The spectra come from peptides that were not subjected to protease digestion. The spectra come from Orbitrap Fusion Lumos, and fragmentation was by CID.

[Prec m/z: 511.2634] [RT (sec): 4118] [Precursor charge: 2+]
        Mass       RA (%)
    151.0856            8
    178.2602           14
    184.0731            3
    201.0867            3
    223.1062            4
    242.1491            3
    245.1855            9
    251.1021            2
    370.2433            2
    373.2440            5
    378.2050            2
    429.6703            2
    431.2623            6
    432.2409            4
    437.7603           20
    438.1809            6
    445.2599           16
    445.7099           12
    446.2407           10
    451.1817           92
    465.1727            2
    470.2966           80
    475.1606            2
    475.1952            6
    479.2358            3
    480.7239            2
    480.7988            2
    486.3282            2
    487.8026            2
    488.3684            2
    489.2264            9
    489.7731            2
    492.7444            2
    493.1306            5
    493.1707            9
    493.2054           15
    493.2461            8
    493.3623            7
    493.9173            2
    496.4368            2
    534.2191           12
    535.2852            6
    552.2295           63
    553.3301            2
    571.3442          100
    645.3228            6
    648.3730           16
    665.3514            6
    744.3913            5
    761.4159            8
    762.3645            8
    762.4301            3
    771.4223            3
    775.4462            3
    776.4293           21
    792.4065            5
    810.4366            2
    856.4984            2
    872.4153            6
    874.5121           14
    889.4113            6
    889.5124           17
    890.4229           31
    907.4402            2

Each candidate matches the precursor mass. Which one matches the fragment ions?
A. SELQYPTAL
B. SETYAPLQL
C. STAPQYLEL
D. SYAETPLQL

The answer is D. Match counts for b and y ions: 1 for A, 5 for B, 2 for C and 9 for D.

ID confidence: 99%
Labelled peaks:
ion	m/z
internal AE	201.0867
a2	223.1062
y2-H2O	242.1491
b2	251.1021
y3	373.2440
b4	451.1817
y4	470.2966
b5-H2O	534.2191
b5	552.2295
y5-H2O	553.3301
y5	571.3442
b7	762.3645
y7	771.4223
b8-H2O	872.4153
b8	890.4229